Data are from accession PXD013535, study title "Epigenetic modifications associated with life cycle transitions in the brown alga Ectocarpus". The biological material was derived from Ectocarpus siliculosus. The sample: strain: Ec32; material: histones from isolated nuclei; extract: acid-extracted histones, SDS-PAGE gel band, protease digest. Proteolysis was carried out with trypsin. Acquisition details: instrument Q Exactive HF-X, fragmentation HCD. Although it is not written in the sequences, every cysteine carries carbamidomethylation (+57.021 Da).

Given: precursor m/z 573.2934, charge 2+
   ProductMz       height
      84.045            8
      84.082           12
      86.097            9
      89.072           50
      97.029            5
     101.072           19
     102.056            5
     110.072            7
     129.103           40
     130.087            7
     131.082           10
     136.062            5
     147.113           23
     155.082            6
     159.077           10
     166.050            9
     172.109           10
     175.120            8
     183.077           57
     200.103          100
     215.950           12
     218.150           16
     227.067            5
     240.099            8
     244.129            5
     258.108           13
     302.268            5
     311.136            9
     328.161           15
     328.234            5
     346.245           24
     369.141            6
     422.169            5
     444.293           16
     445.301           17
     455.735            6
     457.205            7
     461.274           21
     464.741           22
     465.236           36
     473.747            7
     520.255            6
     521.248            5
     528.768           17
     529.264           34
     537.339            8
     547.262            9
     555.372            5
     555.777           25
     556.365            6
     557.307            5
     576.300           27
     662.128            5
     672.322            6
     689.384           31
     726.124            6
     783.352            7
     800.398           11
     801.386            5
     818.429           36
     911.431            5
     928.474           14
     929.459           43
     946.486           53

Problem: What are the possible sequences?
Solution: AQQEIDDKAK, firm

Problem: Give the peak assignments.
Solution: 84.045 immonium E-H2O, 84.082 immonium K-NH3, 86.097 immonium L/I, 101.072 immonium Q, 102.056 immonium E, 129.103 y1-H2O, 130.087 y1-NH3, 147.113 y1, 172.109 a2, 183.077 b2-NH3, 200.103 b2, 218.150 y2, 240.099 internal QE-H2O, 244.129 internal DK, 258.108 internal QE, 311.136 b3-NH3, 328.161 b3, 328.234 y3-H2O, 346.245 y3, 457.205 b4, 461.274 y4, 464.741 y8-H2O++, 465.236 y8-NH3++, 473.747 y8++, 528.768 y9-H2O++, 529.264 y9-NH3++, 576.300 y5, 689.384 y6, 818.429 y7, 928.474 y8-H2O, 929.459 y8-NH3, 946.486 y8

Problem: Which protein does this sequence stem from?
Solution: NAD(P)-binding domain-containing protein (Esi_0120_0054, D7FIH3), residues 714 to 723.

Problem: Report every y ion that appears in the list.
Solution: y1, y2, y3, y4, y5, y6, y7 and y8.

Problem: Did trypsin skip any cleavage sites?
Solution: 1, on the C-terminal side of K8.

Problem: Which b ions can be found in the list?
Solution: b2, b3 and b4.